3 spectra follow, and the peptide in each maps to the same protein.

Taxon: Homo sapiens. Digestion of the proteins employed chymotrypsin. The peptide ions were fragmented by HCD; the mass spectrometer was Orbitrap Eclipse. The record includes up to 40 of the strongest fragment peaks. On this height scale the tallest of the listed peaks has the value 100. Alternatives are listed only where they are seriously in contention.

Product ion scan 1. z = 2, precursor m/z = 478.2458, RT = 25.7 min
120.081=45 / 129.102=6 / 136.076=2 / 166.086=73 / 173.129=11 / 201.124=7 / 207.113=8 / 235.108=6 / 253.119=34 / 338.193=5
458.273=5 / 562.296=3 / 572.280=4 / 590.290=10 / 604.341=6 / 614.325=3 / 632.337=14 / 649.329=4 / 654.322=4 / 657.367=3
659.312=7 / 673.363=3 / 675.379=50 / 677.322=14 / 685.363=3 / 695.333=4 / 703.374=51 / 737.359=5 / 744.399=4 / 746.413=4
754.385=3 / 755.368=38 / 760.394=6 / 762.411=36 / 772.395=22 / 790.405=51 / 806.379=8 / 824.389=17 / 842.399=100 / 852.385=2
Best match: ISTRSSASF
ID confidence: 0.99
Runners-up: nothing close
Interpreted peaks: Imm-F at 120.08, y1 at 166.09, a2 at 173.13, b2 at 201.12, y2-18 at 235.11, y2 at 253.12, b4 at 458.27, a6 at 604.34, b6-18 at 614.33, b6 at 632.34, y6 at 654.32, a7 at 675.38, b7-18 at 685.36, b7 at 703.37, y7-18 at 737.36, y7 at 755.37, a8 at 762.41, b8-18 at 772.40, b8 at 790.41, y8-18 at 824.39, y8 at 842.40

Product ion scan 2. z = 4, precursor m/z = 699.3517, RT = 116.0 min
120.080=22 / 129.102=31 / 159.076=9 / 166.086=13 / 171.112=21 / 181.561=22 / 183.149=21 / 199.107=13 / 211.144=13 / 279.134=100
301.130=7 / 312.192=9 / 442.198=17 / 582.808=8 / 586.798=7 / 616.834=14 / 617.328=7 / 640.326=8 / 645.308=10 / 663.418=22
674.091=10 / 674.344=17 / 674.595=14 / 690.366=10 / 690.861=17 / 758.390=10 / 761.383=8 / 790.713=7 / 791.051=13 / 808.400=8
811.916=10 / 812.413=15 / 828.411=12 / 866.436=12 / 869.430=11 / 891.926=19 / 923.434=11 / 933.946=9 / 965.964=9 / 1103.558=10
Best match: TPIIKDIM[Oxidation]EDTIEDKLDTKHYPY
ID confidence: 0.99
Runners-up: nothing close
Interpreted peaks: a2 at 171.11, PI-28 internal at 183.15, b2 at 199.11, PI internal at 211.14, y2 at 279.13, HY internal at 301.13, b3 at 312.19, y3 at 442.20, y9^2+ at 582.81, b10^2+ at 586.80, y10^2+ at 640.33, y22^4+ at 674.09, y22^4+ iso1 at 674.34, y22^4+ iso2 at 674.60, b13^2+ at 758.39, y12^2+ at 761.38, y19^3+ at 790.71, y19^3+ iso1 at 791.05, y6 at 808.40, y13^2+ at 811.92, y13^2+ iso1 at 812.41, y20^3+ at 828.41, y14^2+ at 869.43, y7 at 923.43, y15^2+ at 933.95

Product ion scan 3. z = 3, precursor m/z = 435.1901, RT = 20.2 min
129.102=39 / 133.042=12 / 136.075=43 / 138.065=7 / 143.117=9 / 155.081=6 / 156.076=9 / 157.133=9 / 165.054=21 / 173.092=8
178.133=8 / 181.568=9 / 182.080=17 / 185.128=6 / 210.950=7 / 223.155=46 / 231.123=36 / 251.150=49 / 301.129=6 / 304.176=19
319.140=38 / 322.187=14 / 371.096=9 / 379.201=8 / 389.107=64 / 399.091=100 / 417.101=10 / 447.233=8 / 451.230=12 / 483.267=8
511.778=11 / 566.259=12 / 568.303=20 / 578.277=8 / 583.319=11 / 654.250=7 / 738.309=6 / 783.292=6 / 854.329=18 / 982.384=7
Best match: HLAEDC[Carbamidomethyl]MKHY
ID confidence: 0.99
Runners-up: nothing close
Interpreted peaks: Imm-C(cam) at 133.04, Imm-Y at 136.08, y1 at 182.08, a2 at 223.16, b2 at 251.15, y2-18 at 301.13, b3-18 at 304.18, y2 at 319.14, b3 at 322.19, y3 at 447.23, b4 at 451.23, b5 at 566.26, y4 at 578.28, y5 at 738.31, y7 at 982.38

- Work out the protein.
  Syntaxin-binding protein 1 (STXBP1, P61764).

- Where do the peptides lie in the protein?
  HLAEDCMKHY (349-358), TPIIKDIMEDTIEDKLDTKHYPY (479-501), ISTRSSASF (502-510).

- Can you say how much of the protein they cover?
  7% coverage, from 42 of 594 residues.